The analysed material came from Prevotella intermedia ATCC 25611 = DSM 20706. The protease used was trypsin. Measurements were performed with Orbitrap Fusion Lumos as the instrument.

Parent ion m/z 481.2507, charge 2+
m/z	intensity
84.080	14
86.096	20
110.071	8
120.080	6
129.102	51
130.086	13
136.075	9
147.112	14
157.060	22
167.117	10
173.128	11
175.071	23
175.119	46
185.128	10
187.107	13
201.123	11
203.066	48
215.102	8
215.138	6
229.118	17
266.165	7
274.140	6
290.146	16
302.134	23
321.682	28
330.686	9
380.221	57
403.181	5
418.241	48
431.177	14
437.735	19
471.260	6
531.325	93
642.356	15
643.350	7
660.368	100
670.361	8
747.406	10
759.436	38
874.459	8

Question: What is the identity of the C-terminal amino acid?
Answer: R, that is, arginine.

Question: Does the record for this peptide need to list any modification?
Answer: No.

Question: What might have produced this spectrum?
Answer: SDVELKDR, 99%

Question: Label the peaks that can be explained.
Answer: 175.119 -> y1 | 290.146 -> y2 | 418.241 -> y3 | 531.325 -> y4 | 266.165 -> y4(2+) | 660.368 -> y5 | 330.686 -> y5(2+) | 759.436 -> y6 | 380.221 -> y6(2+) | 874.459 -> y7 | 437.735 -> y7(2+) | 203.066 -> b2 | 302.134 -> b3 | 431.177 -> b4 | 642.356 -> y5-H2O | 321.682 -> y5-H2O(2+) | 175.071 -> a2 | 274.140 -> a3 | 403.181 -> a4 | 187.107 -> internal-DV-CO | 201.123 -> internal-VE-CO | 215.102 -> internal-DV | 229.118 -> internal-VE | 84.080 -> imm K-NH3 | 86.096 -> imm L/I

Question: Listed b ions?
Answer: b2, b3 and b4.

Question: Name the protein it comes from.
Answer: Small ribosomal subunit protein uS5 (rpsE, A0A1P8JJQ5), residues 10 to 17.

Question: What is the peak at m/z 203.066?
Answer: The ion b2 gives the peak at m/z 203.066; it corresponds to the first 2 residues (SD), charge 1+.

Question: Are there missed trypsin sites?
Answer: The peptide has 1, after K6.